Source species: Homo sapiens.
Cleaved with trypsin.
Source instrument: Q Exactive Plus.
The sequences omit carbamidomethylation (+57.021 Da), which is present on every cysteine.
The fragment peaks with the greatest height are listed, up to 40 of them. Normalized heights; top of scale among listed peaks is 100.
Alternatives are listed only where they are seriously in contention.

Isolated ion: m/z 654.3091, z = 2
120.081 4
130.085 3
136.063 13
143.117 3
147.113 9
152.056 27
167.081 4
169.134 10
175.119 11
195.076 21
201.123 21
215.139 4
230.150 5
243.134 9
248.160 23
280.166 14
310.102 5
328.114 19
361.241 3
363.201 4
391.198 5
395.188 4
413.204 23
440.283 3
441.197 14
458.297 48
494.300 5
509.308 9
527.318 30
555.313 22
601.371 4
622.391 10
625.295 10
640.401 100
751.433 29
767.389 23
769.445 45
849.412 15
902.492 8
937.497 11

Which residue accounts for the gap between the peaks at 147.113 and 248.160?
Gap: 101.047 | Match: threonine (T) | Residue mass: 101.048

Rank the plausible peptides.
[-17.0265]-QTDLELS[+79.9663]PLTK (99%)

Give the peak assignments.
y1 147.113; y2 248.160; y3 361.241; y4 458.297; y5 625.295; b3 328.114; b4 441.197; y1-NH3 130.085; y2-H2O 230.150; y4-H2O 440.283; y5-H3PO4 527.318; y6-H3PO4 640.401; y7-H3PO4 769.445; b2-H2O 195.076; b3-H2O 310.102; a4 413.204; int LT 215.139; int LE 243.134

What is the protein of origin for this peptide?
Spindle and kinetochore-associated protein 2 (SKA2, Q8WVK7), residues 95 to 105.

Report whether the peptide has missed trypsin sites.
None were missed.

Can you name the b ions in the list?
b3 and b4.